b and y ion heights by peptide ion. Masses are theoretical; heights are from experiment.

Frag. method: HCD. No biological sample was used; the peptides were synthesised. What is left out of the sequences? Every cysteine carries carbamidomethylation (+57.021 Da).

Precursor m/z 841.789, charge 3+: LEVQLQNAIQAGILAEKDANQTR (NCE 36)
175.119 9 y1
243.134 100 b2
276.167 3 y2
342.202 18 b3
404.225 3 y3
416.717 3 y7²⁺
470.261 13 b4
481.239 3 y8²⁺
516.757 4 y9²⁺
518.268 7 y4
573.299 6 y10²⁺
583.345 5 b5
589.305 43 y5
629.841 1 y11²⁺
658.352 8 y12²⁺
693.870 11 y13²⁺
704.332 23 y6
757.900 14 y14²⁺
814.442 15 y15²⁺
832.427 25 y7
849.960 9 y16²⁺
896.484 3 b8
906.982 9 y17²⁺
910.517 1 b17²⁺
961.470 23 y8
971.011 5 y18²⁺
1027.553 7 y19²⁺
1032.507 44 y9
1091.582 2 y20²⁺
1141.117 2 y21²⁺
1145.591 46 y10
1258.675 8 y11
1315.696 36 y12
1386.734 33 y13
1514.792 22 y14
1627.876 7 y15
1698.913 2 y16
1812.956 2 y17

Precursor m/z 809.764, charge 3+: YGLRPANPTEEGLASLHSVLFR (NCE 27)
175.119 35 y1
379.719 36 y6²⁺
435.271 17 y3
479.777 41 y8²⁺
490.277 17 b4
515.296 21 y9²⁺
600.348 31 y11²⁺
614.801 38 b11²⁺
621.372 65 y5
643.312 88 b12²⁺
699.854 53 b13²⁺
735.373 28 b14²⁺
758.431 100 y6
772.410 82 b7
828.441 23 y15²⁺
903.960 34 b17²⁺
947.476 31 b18²⁺
958.547 89 y8
969.508 24 y18²⁺
1029.584 97 y9
1053.553 23 b20²⁺
1099.553 26 b10
1199.690 20 y11
1285.617 41 b12

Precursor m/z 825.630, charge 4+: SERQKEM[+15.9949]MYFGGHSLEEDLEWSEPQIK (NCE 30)
147.113 18 y1
217.082 7 b2
260.197 7 y2
444.235 9 y7²⁺
485.308 100 y4
562.245 22 b14³⁺
600.263 6 b9²⁺
614.351 19 y5
642.954 20 b16³⁺
685.968 7 b17³⁺
701.383 71 y6
724.310 80 b18³⁺
762.005 10 b19³⁺
799.348 23 b13²⁺
805.019 19 b20³⁺
887.462 100 y7
1016.505 49 y8
1085.962 42 b18²⁺
1199.518 8 b9
1207.025 21 b20²⁺

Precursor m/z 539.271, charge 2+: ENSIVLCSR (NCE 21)
175.119 2 y1
244.093 15 b2
262.151 10 y2
317.671 1 y5²⁺
331.125 12 b3
374.213 3 y6²⁺
417.729 2 y7²⁺
422.182 35 y3
444.209 8 b4
474.750 1 y8²⁺
535.266 87 y4
543.277 7 b5
634.334 100 y5
656.361 1 b6
747.418 16 y6
834.450 27 y7
948.493 1 y8

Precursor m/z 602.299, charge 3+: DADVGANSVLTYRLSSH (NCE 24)
156.077 7 y1
187.071 13 b2
243.109 2 y2
302.098 40 b3
330.141 2 y3
401.167 8 b4
432.222 1 y7²⁺
443.225 1 y4
458.188 2 b5
488.764 1 y8²⁺
529.225 1 b6
538.298 2 y9²⁺
581.814 3 y10²⁺
599.326 1 y5
638.836 10 y11²⁺
674.354 11 y12²⁺
702.865 100 y13²⁺
752.399 22 y14²⁺
762.389 2 y6
809.913 24 y15²⁺
825.410 1 b16²⁺
863.437 4 y7
976.521 5 y8
1075.589 1 y9
1162.621 1 y10

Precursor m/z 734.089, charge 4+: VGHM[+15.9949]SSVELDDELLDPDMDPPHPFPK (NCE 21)
147.113 4 y1
244.166 4 y2
410.229 22 y7²⁺
422.187 15 b8²⁺
426.538 3 y11³⁺
441.191 2 b4
478.729 14 b9²⁺
488.287 7 y4
533.263 2 y9²⁺
536.242 19 b10²⁺
540.269 3 y14³⁺
590.776 3 y10²⁺
593.756 28 b11²⁺
615.255 5 b6
639.303 100 y11²⁺
658.277 55 b12²⁺
659.968 2 y17³⁺
696.816 84 y12²⁺
697.663 5 y18³⁺
714.324 11 b7
714.819 51 b13²⁺
753.358 87 y13²⁺
771.361 16 b14²⁺
809.900 33 y14²⁺
819.451 40 y7
828.875 28 b15²⁺
843.367 21 b8
874.422 17 y15²⁺
931.935 17 y16²⁺
934.478 5 y8
956.451 9 b9
989.449 21 y17²⁺
1045.991 5 y18²⁺
1057.948 3 b19²⁺
1065.519 3 y9
1071.478 7 b10
1110.512 3 y19²⁺
1186.505 2 b11
1277.598 4 y11
1315.547 7 b12
1392.625 3 y12
1428.631 2 b13
1656.742 2 b15

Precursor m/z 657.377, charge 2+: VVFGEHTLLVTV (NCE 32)
110.071 2 imm H
118.086 15 y1
199.144 21 b2
219.134 100 y2
318.202 4 y3
346.213 1 b3
442.237 2 b8²⁺
498.779 2 b9²⁺
532.277 2 b5
598.837 2 b11²⁺
669.336 11 b6
770.383 25 b7
883.467 45 b8
968.541 8 y9
996.551 85 b9
1095.620 30 b10
1115.609 5 y10
1196.667 3 b11

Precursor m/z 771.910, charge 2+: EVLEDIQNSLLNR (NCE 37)
175.119 33 y1
229.118 83 b2
289.162 27 y2
342.202 15 b3
402.246 32 y3
471.245 6 b4
515.330 19 y4
586.272 6 b5
602.362 34 y5
716.405 66 y6
844.464 100 y7
957.548 68 y8
1072.575 86 y9
1201.617 62 y10
1314.701 36 y11

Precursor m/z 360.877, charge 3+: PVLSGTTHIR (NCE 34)
175.119 69 y1
197.128 31 b2
213.135 21 y3²⁺
263.658 13 y4²⁺
288.203 31 y2
314.182 5 y5²⁺
342.693 9 y6²⁺
386.209 24 y7²⁺
425.262 35 y3
526.310 30 y4
627.357 12 y5
684.379 44 y6
771.411 100 y7
884.495 9 y8

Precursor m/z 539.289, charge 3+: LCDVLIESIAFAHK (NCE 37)
147.113 12 y1
251.642 1 y4²⁺
274.122 27 b2
284.172 76 y2
287.161 4 y5²⁺
343.703 2 y6²⁺
355.209 42 y3
387.219 5 y7²⁺
389.149 64 b3
451.740 1 y8²⁺
488.217 75 b4
502.277 37 y4
508.282 1 y9²⁺
564.824 1 y10²⁺
573.314 100 y5
601.301 45 b5
686.398 19 y6
714.385 10 b6
773.430 38 y7
843.428 2 b7
902.473 34 y8
930.460 1 b8
1015.557 16 y9
1128.641 7 y10
1227.710 1 y11

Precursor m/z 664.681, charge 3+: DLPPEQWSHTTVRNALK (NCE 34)
147.113 100 y1
229.118 30 b2
260.197 15 y2
451.775 6 y8²⁺
596.275 17 b10²⁺
601.378 7 y5
720.889 14 y12²⁺
785.410 27 y13²⁺
801.494 17 y7
833.937 86 y14²⁺
882.463 59 y15²⁺
902.542 16 y8
1039.601 10 y9
1126.633 10 y10